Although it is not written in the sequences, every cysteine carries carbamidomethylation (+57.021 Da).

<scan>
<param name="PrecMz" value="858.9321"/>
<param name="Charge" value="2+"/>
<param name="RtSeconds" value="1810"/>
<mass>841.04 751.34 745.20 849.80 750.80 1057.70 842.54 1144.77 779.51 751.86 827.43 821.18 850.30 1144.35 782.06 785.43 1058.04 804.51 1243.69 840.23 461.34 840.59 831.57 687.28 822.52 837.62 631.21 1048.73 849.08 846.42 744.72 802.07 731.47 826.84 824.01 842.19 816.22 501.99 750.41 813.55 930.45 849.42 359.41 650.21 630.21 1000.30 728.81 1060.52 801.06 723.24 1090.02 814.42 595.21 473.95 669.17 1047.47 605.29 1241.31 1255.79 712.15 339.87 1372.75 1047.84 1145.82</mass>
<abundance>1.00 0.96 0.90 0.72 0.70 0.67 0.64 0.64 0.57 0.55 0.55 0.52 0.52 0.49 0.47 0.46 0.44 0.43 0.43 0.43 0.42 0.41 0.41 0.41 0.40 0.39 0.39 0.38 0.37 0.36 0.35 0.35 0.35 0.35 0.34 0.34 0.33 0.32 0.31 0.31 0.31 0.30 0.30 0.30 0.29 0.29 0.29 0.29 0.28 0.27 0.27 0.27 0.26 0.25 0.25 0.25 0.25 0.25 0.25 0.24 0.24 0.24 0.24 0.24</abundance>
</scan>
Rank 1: KSEEVSGGGEAVAAVGNR
Chance of being right: 90%
Error: +3.4 ppm
Explained intensity: 15%
Backbone bonds with an ion: 5 of 17
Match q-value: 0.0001
Protein match: Probable protein phosphatase 2C 8 (At1g18030, Q9LMT1)
Position in protein: 37-54
Species: Arabidopsis thaliana
Measured neutral mass: 1715.850 Da
Order not fixed by the main ion series: K1-E3, E10-R18
Identified fragments: 1057.70 -> y12+, 1144.77 -> y13+ +S, 1243.69 -> y14+ +V, 1372.75 -> y15+ +E, 687.28 -> y15++, 831.57 -> b9+, 1255.79 -> b14-NH3+, 849.80 -> p-H2O++, 1145.82 -> y13+ 13C

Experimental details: Biological source: Arabidopsis thaliana. The study searches for proteins interacting with ARGONAUTE 1 (AGO1) in Arabidopsis seedlings grown under copper deficiency or copper sufficiency. Twin-Strep-tagged AGO1 complexes from independent transgenic lines were affinity purified and identified by tandem MS, with a TST-GFP line as a control for nonspecific binding. Seedlings grown 12 days on Cu-sufficient or Cu-deficient plates; TST-AGO1 complexes purified on Strep-Tactin XT; short SDS-PAGE, in-gel trypsin digestion, C18 desalting; nanoLC C18 60 min gradient, Orbitrap Fusion positive DDA Top50 with CID ion-trap MS/MS. Sample details: strain: Col-0; material: seedlings; time: 12 days growth; extract: Strep-Tactin affinity purification of TST-AGO1 complexes. The peptides result from digestion with trypsin. Instrument = Orbitrap Fusion; fragmentation = CID. MS2 resolution: low (0.5 m/z tolerance).